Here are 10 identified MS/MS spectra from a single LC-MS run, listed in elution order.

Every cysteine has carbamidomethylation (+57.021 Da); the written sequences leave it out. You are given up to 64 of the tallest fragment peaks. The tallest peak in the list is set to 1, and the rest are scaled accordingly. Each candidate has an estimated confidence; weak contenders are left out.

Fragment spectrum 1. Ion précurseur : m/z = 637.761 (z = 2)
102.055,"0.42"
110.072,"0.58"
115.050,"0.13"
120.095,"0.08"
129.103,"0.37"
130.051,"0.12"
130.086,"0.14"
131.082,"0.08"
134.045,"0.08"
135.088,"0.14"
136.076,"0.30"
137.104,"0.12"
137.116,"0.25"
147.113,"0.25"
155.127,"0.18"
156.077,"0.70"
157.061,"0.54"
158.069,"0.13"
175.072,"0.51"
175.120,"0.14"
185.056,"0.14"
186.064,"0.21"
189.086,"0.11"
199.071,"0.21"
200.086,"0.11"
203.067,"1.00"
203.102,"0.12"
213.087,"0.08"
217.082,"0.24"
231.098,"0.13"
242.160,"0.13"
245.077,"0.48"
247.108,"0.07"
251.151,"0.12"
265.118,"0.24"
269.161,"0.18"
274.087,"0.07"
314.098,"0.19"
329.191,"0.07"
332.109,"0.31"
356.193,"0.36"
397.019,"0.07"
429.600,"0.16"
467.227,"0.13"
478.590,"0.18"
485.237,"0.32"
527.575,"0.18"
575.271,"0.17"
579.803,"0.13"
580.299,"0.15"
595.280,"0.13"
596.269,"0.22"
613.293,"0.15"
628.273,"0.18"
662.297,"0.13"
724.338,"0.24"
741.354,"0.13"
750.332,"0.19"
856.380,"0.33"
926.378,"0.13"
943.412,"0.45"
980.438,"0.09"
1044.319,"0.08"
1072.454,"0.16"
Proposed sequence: SDESDQQESLH 99%
Share of listed intensity explained: 55%
Cleavages seen: 9 of 10
Source protein: Translation initiation factor eIF2B subunit beta (EIF2B2, P49770)
Peak annotations: [(102.055, "immonium E"), (110.072, "immonium H"), (156.077, "y1"), (175.072, "a2"), (185.056, "b2-H2O"), (189.086, "int. ES-CO"), (199.071, "int. ES-H2O"), (203.067, "b2"), (217.082, "int. ES"), (245.077, "int. DE"), (251.151, "y2-H2O"), (269.161, "y2"), (314.098, "b3-H2O"), (332.109, "b3"), (356.193, "y3"), (467.227, "y4-H2O"), (485.237, "y4"), (595.280, "y5-H2O"), (596.269, "y5-NH3"), (613.293, "y5"), (741.354, "y6"), (856.380, "y7"), (926.378, "y8-NH3"), (943.412, "y8"), (1072.454, "y9")]

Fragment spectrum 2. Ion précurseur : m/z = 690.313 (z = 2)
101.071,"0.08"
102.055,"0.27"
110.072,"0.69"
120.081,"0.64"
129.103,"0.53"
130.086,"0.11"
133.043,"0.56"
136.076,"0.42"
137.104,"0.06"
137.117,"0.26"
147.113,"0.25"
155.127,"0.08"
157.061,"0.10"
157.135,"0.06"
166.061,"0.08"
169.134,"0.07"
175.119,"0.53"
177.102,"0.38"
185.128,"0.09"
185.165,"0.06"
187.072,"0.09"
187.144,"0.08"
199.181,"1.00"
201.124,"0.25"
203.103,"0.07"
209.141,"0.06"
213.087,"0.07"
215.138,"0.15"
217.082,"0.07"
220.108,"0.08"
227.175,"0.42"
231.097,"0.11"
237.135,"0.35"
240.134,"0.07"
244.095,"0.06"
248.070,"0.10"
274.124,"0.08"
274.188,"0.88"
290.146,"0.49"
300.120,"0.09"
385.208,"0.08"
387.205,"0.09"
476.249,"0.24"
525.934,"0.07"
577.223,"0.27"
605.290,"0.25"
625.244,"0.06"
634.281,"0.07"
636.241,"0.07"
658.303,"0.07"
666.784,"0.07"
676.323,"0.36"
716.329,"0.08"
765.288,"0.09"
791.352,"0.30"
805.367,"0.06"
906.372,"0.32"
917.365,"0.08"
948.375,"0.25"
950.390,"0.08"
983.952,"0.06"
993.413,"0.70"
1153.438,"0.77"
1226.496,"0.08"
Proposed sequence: LLCSDDAESDVR 99%
Share of listed intensity explained: 51%
Cleavages seen: 9 of 11
Source protein: Huntingtin (HTT, P42858)
Peak annotations: [(102.055, "immonium E"), (133.043, "immonium C(cam)"), (175.119, "y1"), (187.072, "int. DA"), (199.181, "a2"), (217.082, "int. ES"), (227.175, "b2"), (248.070, "int. CS"), (274.124, "int. LC"), (274.188, "y2"), (387.205, "b3"), (476.249, "y4"), (577.223, "y10++"), (605.290, "y5"), (625.244, "y11-NH3++"), (658.303, "y6-H2O"), (676.323, "y6"), (791.352, "y7"), (906.372, "y8"), (993.413, "y9"), (1153.438, "y10")]

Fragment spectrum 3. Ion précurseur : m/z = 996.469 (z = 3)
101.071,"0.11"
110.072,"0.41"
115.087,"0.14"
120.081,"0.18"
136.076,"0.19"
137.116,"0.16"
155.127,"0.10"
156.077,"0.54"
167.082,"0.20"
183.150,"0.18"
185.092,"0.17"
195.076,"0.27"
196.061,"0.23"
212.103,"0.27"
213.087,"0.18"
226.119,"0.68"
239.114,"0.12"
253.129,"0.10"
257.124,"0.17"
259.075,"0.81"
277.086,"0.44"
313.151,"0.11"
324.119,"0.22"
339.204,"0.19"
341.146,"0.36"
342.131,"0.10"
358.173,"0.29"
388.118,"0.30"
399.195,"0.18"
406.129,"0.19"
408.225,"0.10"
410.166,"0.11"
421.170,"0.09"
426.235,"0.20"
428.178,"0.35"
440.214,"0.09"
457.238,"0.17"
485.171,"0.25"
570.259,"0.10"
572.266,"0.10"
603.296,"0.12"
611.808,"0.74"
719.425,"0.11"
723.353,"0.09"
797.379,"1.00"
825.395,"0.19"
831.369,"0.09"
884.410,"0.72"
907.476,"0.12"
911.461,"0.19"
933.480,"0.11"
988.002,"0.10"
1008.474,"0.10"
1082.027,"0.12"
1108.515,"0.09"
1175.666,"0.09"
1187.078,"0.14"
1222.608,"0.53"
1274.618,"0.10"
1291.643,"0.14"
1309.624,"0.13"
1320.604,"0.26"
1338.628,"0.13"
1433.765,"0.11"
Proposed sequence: EM(ox)EPLGWIHTQPNESPQLSPQDVTTH 99%
Share of listed intensity explained: 77%
Cleavages seen: 13 of 25
Source protein: Pre-mRNA-processing-splicing factor 8 (PRPF8, Q6P2Q9)
Peak annotations: [(101.071, "immonium Q"), (110.072, "immonium H"), (156.077, "y1"), (167.082, "int. SP-H2O"), (185.092, "int. SP"), (212.103, "int. PN"), (213.087, "b2-CH4SO"), (226.119, "int. QP"), (239.114, "y2-H2O"), (257.124, "y2"), (259.075, "b2-H2O"), (277.086, "b2"), (313.151, "int. SPQ"), (339.204, "int. PQL"), (341.146, "int. PNE"), (342.131, "b3-CH4SO"), (358.173, "y3"), (388.118, "b3-H2O"), (399.195, "y7++"), (406.129, "b3"), (426.235, "int. SPQL"), (428.178, "int. PNES"), (440.214, "int. PQDV"), (457.238, "y4"), (485.171, "b4-H2O"), (572.266, "y5"), (603.296, "y11-NH3++"), (611.808, "y11++"), (797.379, "y7"), (825.395, "y15++"), (831.369, "b14-NH3++"), (884.410, "y8"), (1008.474, "y18++"), (1108.515, "y10-NH3"), (1222.608, "y11"), (1274.618, "b11-CH4SO"), (1291.643, "y23++"), (1309.624, "y12"), (1320.604, "b11-H2O"), (1338.628, "b11")]

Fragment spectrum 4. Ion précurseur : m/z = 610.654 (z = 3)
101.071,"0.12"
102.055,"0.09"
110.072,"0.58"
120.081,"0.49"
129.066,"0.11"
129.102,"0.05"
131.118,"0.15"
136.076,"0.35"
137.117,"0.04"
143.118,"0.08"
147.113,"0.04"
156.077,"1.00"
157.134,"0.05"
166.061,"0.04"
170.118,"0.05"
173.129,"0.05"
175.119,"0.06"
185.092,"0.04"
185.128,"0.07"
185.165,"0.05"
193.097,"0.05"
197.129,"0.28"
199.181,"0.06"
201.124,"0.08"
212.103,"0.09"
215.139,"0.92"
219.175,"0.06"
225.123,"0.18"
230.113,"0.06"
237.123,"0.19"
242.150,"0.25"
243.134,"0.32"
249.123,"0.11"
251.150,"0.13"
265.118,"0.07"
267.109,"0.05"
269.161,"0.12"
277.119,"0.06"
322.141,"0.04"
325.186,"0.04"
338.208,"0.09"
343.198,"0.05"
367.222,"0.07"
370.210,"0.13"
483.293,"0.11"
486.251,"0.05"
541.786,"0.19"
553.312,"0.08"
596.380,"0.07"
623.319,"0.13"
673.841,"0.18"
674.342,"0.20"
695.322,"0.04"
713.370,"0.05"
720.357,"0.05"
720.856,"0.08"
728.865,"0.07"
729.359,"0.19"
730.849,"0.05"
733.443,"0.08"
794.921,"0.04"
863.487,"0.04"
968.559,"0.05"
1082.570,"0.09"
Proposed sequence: EILQTYGYEHILTLH 99%
Share of listed intensity explained: 70%
Cleavages seen: 10 of 14
Source protein: Vacuolar protein sorting-associated protein 33A (VPS33A, Q96AX1)
Peak annotations: [(101.071, "immonium Q"), (102.055, "a1"), (110.072, "immonium H"), (136.076, "immonium Y"), (156.077, "y1"), (212.103, "int. QT-H2O"), (215.139, "a2"), (225.123, "b2-H2O"), (230.113, "int. QT"), (237.123, "int. TY-CO"), (242.150, "y4++"), (243.134, "b2"), (251.150, "y2-H2O"), (265.118, "int. TY"), (267.109, "int. EH"), (269.161, "y2"), (322.141, "int. TYG"), (325.186, "int. LQT-H2O"), (338.208, "b3-H2O"), (343.198, "int. LQT"), (367.222, "y6++"), (370.210, "y3"), (483.293, "y4"), (541.786, "y9++"), (596.380, "y5"), (623.319, "y10++"), (673.841, "y11++"), (674.342, "b11++"), (728.865, "y12-H2O++"), (729.359, "y12-NH3++"), (733.443, "y6"), (1082.570, "y9")]

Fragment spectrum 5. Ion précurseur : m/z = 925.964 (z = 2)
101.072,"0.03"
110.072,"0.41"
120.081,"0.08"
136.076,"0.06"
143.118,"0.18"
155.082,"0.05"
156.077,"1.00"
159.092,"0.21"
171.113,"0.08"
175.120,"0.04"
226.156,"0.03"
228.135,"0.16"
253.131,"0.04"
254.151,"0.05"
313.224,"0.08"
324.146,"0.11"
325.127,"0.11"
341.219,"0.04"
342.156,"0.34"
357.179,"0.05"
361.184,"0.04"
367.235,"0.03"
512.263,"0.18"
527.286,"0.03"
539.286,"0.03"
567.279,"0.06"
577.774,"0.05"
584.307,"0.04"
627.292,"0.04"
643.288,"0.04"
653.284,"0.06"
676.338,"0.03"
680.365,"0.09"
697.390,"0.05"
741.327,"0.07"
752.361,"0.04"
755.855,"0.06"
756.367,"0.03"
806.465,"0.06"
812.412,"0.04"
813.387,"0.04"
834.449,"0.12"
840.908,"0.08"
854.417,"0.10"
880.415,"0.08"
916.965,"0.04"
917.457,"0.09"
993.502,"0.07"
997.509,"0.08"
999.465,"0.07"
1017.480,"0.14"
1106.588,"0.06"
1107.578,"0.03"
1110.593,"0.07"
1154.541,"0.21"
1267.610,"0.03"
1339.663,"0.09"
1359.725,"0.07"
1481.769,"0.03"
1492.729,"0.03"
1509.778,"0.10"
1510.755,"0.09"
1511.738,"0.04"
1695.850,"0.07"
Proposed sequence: GIGIENIHYLNDGLWH 99%
Share of listed intensity explained: 78%
Cleavages seen: 12 of 15
Peak annotations: [(110.072, "immonium H"), (136.076, "immonium Y"), (143.118, "a2"), (156.077, "y1"), (159.092, "immonium W"), (171.113, "b2"), (228.135, "b3"), (313.224, "a4"), (324.146, "y2-H2O"), (341.219, "b4"), (342.156, "y2"), (357.179, "int. IEN"), (512.263, "y4"), (567.279, "b6-NH3"), (577.774, "y9++"), (584.307, "b6"), (627.292, "y5"), (680.365, "b7-NH3"), (697.390, "b7"), (741.327, "y6"), (755.855, "y12++"), (834.449, "b8"), (840.908, "y14++"), (854.417, "y7"), (916.965, "precursor-H2O++"), (917.457, "precursor-NH3++"), (997.509, "b9"), (999.465, "y8-H2O"), (1017.480, "y8"), (1110.593, "b10"), (1154.541, "y9"), (1267.610, "y10"), (1339.663, "b12"), (1481.769, "a14"), (1492.729, "b14-NH3"), (1509.778, "b14"), (1695.850, "b15")]

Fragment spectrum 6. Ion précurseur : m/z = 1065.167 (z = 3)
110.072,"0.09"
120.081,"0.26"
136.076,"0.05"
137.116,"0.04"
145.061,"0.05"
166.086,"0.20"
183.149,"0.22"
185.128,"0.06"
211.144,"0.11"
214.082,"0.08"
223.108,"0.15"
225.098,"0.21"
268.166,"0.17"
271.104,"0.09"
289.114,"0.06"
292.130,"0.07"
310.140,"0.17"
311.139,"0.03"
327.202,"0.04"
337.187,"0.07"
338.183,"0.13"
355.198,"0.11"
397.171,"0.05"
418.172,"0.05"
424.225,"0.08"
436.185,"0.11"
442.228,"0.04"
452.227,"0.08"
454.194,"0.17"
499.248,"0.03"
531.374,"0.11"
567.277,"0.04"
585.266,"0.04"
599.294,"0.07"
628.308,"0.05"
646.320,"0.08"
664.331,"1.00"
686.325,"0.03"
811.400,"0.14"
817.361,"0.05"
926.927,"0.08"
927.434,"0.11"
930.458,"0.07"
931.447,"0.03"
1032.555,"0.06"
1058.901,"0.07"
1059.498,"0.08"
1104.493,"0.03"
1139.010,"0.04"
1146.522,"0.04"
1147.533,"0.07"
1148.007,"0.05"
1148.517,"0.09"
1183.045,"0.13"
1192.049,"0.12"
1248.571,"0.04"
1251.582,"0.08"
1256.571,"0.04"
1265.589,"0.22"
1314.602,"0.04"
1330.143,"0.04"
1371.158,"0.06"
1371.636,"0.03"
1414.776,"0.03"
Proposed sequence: SHLNFSMLESPALHCQPSTSSAFPIGSSGF 99%
Share of listed intensity explained: 81%
Cleavages seen: 19 of 29
Source protein: Nuclear pore complex protein Nup153 (NUP153, P49790)
Peak annotations: [(110.072, "immonium H"), (120.081, "immonium F"), (145.061, "int. GS"), (166.086, "y1"), (183.149, "int. PI-CO"), (185.128, "int. AL"), (211.144, "int. PI"), (223.108, "y2"), (225.098, "b2"), (268.166, "int. PIG"), (289.114, "int. GSSG"), (292.130, "y3-H2O"), (310.140, "y3"), (338.183, "b3"), (355.198, "int. PIGS"), (397.171, "y4"), (436.185, "y5-H2O"), (442.228, "int. PIGSS"), (452.227, "b4"), (454.194, "y5"), (499.248, "int. PIGSSG"), (567.277, "y6"), (599.294, "b5"), (646.320, "y7-H2O"), (664.331, "y7"), (686.325, "b6"), (811.400, "y8"), (817.361, "b7"), (926.927, "b16++"), (927.434, "b16++ iso1"), (930.458, "b8"), (1059.498, "b9"), (1104.493, "b20-NH3++"), (1146.522, "b10"), (1147.533, "b21-H2O++"), (1148.007, "b21-NH3++"), (1148.517, "b21-NH3++ iso1"), (1183.045, "b22-H2O++"), (1192.049, "b22++"), (1256.571, "b23-H2O++"), (1265.589, "b23++"), (1314.602, "b12"), (1371.636, "y26++")]

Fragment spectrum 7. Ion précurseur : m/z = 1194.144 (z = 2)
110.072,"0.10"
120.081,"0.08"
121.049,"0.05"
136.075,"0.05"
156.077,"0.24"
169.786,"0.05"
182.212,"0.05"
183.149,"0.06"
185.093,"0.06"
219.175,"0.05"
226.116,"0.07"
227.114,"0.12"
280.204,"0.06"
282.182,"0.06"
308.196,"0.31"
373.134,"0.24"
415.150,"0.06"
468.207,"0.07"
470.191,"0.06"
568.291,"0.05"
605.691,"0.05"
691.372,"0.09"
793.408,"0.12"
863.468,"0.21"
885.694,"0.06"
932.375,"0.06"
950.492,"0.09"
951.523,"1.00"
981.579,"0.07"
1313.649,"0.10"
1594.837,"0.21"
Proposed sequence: QEDLPPLPALSLYSPGLQQLAH 90%
Share of listed intensity explained: 73%
Cleavages seen: 7 of 21
Source protein: Inactive tyrosine-protein kinase PRAG1 (PRAG1, Q86YV5)
Peak annotations: [(110.072, "immonium H"), (136.075, "immonium Y"), (156.077, "y1"), (185.093, "int. SP"), (227.114, "y2"), (282.182, "int. LPA"), (308.196, "int. LPP"), (373.134, "b3"), (468.207, "b4-H2O"), (793.408, "b7"), (863.468, "y8"), (950.492, "y9"), (951.523, "y18++"), (1594.837, "y15")]

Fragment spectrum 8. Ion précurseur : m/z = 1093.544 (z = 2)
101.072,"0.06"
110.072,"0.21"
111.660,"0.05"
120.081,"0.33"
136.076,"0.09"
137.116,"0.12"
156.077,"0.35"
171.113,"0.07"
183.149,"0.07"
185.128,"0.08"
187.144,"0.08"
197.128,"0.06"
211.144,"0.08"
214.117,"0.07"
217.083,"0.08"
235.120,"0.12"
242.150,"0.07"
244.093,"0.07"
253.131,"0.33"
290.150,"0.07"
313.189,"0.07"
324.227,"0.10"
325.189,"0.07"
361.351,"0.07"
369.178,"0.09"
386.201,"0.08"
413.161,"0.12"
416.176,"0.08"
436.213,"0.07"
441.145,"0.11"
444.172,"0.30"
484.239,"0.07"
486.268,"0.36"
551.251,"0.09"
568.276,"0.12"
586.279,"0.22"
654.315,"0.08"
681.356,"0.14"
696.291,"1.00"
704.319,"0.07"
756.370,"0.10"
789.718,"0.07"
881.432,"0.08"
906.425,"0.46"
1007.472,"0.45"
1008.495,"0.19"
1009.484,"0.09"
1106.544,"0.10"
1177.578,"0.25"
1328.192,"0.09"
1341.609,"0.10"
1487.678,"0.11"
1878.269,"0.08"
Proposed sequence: GLTDQAIFYAVTPLPWCPH 99%
Share of listed intensity explained: 71%
Cleavages seen: 10 of 18
Source protein: Protein deacetylase HDAC6 (HDAC6, Q9UBN7)
Peak annotations: [(101.072, "immonium Q"), (110.072, "immonium H"), (120.081, "immonium F"), (136.076, "immonium Y"), (156.077, "y1"), (171.113, "b2"), (183.149, "int. PL-CO"), (185.128, "int. AI"), (211.144, "int. PL"), (217.083, "int. TD"), (235.120, "y2-H2O"), (244.093, "int. DQ"), (253.131, "y2"), (313.189, "int. QAI"), (369.178, "b4-H2O"), (413.161, "y3"), (416.176, "int. TDQA"), (444.172, "int. PWC"), (568.276, "b6-H2O"), (586.279, "b6"), (681.356, "b7-H2O"), (696.291, "y5"), (906.425, "y7"), (1007.472, "y8"), (1008.495, "y17++"), (1009.484, "b9"), (1106.544, "y9"), (1177.578, "y10")]

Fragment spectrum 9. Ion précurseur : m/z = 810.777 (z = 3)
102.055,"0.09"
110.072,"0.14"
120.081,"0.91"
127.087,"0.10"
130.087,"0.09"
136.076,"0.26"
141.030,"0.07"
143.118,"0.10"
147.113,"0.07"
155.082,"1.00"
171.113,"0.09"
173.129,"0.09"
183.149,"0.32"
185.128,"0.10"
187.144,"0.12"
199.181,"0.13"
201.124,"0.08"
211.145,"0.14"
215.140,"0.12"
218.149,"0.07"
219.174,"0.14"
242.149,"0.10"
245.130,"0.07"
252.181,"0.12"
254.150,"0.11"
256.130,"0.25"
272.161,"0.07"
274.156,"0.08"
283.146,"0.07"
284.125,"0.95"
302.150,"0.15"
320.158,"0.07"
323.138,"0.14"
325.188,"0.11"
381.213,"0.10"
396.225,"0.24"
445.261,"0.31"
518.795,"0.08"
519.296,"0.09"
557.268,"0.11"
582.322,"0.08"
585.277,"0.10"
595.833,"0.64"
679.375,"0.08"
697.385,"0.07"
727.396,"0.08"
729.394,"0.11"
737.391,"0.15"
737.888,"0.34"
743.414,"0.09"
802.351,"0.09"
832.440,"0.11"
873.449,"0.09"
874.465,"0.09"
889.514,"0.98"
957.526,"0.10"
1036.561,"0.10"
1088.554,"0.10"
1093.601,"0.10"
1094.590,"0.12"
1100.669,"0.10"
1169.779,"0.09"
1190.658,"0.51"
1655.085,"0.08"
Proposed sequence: TLGITNFPIPGEPGFPLNAIYAK 99%
Share of listed intensity explained: 74%
Cleavages seen: 11 of 22
Source protein: Actin-related protein 2/3 complex subunit 3 (ARPC3, O15145)
Peak annotations: [(102.055, "immonium E"), (120.081, "immonium F"), (127.087, "int. PG-CO"), (130.087, "y1-NH3"), (136.076, "immonium Y"), (143.118, "int. LG-CO"), (147.113, "y1"), (155.082, "int. PG"), (171.113, "int. LG"), (183.149, "int. PI-CO"), (185.128, "int. AI"), (187.144, "a2"), (201.124, "y2-NH3"), (211.145, "int. PI"), (215.140, "b2"), (218.149, "y2"), (245.130, "int. FP"), (254.150, "b3-H2O"), (272.161, "b3"), (284.125, "int. PGE"), (302.150, "int. PGF"), (325.188, "int. PLN"), (381.213, "y3"), (396.225, "int. PLNA"), (445.261, "y8++"), (518.795, "y9++"), (519.296, "y9++ iso1"), (582.322, "b6-H2O"), (595.833, "y11++"), (679.375, "y6"), (729.394, "b7-H2O"), (737.391, "y14++"), (889.514, "y8"), (1093.601, "y10"), (1094.590, "b11-NH3"), (1190.658, "y11")]

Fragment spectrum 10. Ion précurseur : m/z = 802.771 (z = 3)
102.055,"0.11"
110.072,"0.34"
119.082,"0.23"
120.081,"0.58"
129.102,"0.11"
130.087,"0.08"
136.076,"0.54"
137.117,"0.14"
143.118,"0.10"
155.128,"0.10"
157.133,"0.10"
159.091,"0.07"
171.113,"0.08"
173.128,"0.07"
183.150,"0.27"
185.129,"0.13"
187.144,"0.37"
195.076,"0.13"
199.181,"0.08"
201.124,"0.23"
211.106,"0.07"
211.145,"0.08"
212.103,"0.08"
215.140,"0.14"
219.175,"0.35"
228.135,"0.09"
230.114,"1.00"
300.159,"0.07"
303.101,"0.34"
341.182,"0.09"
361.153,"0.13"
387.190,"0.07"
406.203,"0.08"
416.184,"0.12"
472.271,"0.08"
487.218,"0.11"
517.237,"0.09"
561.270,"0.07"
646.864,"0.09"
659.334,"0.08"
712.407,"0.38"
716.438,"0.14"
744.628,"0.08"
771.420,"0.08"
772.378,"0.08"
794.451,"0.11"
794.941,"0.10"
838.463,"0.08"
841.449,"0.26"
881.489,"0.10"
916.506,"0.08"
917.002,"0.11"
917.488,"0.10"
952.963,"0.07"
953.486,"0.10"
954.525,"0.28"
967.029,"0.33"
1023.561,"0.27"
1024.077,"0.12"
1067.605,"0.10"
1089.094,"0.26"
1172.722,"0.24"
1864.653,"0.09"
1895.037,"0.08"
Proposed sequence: TQMLTAVQEISHLIEPLANAAR 90%
Share of listed intensity explained: 35%
Cleavages seen: 8 of 21
Source protein: Talin-1 (TLN1, Q9Y490)
Peak annotations: [(102.055, "immonium E"), (110.072, "immonium H"), (212.103, "b2-H2O"), (230.114, "b2"), (361.153, "b3"), (712.407, "y7"), (841.449, "y8"), (916.506, "y17++"), (917.002, "y17++ iso1"), (954.525, "y9"), (967.029, "y18++"), (1023.561, "y19++"), (1067.605, "y10"), (1089.094, "y20++")]

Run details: Organism(s): Homo sapiens. Recorded for this sample: material: formalin-fixed paraffin-embedded tumor tissue; clinical group: diffuse large B-cell lymphoma; mixed: patient tumor and super-SILAC cell line standard; extract: tryptic peptides, strong anion exchange fractionation. Dissociation method: HCD.